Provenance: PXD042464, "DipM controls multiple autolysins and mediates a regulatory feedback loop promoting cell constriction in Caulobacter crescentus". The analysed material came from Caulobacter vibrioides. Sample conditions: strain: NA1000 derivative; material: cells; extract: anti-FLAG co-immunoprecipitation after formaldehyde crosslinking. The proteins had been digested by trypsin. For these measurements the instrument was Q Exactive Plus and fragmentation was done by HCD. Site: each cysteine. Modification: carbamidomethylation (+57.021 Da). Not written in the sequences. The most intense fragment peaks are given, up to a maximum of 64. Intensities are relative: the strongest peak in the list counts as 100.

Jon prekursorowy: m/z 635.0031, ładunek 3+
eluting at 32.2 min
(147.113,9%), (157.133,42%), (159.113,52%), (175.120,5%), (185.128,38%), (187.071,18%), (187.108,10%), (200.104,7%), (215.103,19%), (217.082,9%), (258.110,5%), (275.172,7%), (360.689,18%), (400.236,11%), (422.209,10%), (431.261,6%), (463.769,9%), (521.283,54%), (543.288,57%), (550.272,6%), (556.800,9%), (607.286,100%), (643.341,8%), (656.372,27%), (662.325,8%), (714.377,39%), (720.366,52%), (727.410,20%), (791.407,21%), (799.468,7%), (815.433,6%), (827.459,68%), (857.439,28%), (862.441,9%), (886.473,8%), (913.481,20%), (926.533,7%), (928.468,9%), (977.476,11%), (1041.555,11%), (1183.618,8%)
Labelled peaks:
mz,ion
147.11,y1 +K
275.17,y3 +GA
422.21,y4 +M(+15.99)
550.27,y5 +Q
607.29,y6 +G
720.37,y7 +I
360.69,y7 2+
791.41,y8 +A
862.44,y9 +A
977.48,y10 +D
185.13,b2 +LA
714.38,b8
827.46,b9 +L
926.53,b10 +V
463.77,b10 2+
1041.56,b11 +D
521.28,b11 2+
556.80,b12 2+ +A
1183.62,b13 +A
543.29,y6-CH4SO
656.37,y7-CH4SO
727.41,y8-CH4SO
157.13,a2
799.47,a9
187.07,internal-DA
187.11,internal-VD-CO
200.10,internal-AGA
215.10,internal-VD
217.08,internal-DT
258.11,internal-DAA
Likeliest peptide: LAGAKGDTLVDAAIGQM(+15.99)GAK
Confidence: very strong
Mods: oxidation on M17 | Calculated monoisotopic mass: 1901.9881 Da | Precursor error: -0.3 ppm | Share of listed intensity explained: 81% | Bonds covered: 12 of 19 | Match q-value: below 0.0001 | Organism: Caulobacter vibrioides | Observed mass: 1901.987 Da | Order not fixed by the main ion series: L1-A2, G3-T8, G18-A19